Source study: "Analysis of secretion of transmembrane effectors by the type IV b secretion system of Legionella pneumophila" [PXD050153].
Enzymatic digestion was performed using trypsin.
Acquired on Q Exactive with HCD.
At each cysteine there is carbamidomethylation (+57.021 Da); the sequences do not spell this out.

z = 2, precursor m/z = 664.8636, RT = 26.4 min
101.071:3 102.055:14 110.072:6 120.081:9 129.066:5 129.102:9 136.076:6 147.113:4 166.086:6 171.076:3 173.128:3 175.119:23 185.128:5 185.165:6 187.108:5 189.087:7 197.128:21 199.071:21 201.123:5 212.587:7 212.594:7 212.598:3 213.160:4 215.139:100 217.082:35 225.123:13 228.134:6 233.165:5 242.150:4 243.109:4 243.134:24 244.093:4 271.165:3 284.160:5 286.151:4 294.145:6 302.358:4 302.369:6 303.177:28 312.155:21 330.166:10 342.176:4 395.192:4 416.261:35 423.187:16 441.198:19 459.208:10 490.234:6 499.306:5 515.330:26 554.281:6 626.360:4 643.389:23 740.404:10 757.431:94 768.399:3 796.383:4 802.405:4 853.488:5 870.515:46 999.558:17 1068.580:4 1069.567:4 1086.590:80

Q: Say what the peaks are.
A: Q immonium at 101.071; a1 at 102.055; internal IS-CO at 173.128; y1 at 175.119; internal VI-CO at 185.165; internal SE-CO at 189.087; internal SE-H2O at 199.071; internal IS at 201.123; internal VI at 213.160; a2 at 215.139; internal SE at 217.082; b2-H2O at 225.123; internal IN at 228.134; internal IQ at 242.150; internal NQ at 243.109; b2 at 243.134; y2-NH3 at 286.151; y2 at 303.177; b3-H2O at 312.155; b3 at 330.166; internal NQV at 342.176; y3 at 416.261; b4-H2O at 441.198; b4 at 459.208; y4 at 515.330; b5-H2O at 554.281; y5-NH3 at 626.360; y5 at 643.389; y6-NH3 at 740.404; y6 at 757.431; b7-H2O at 796.383; y7-NH3 at 853.488; y7 at 870.515; y8 at 999.558; y9-H2O at 1068.580; y9-NH3 at 1069.567; y9 at 1086.590

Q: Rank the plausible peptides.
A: EISEINQVIQR [0.99]

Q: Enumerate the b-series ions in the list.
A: b2, b3 and b4.

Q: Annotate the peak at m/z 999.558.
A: m/z 999.558 is labelled y8, which refers to the last 8 residues (EINQVIQR), charge 1+.

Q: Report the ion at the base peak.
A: The peak at m/z 215.139 is the ion a2, which here means the first 2 residues (EI), charge 1+, minus CO.

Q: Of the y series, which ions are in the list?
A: y1, y2, y3, y4, y5, y6, y7, y8 and y9.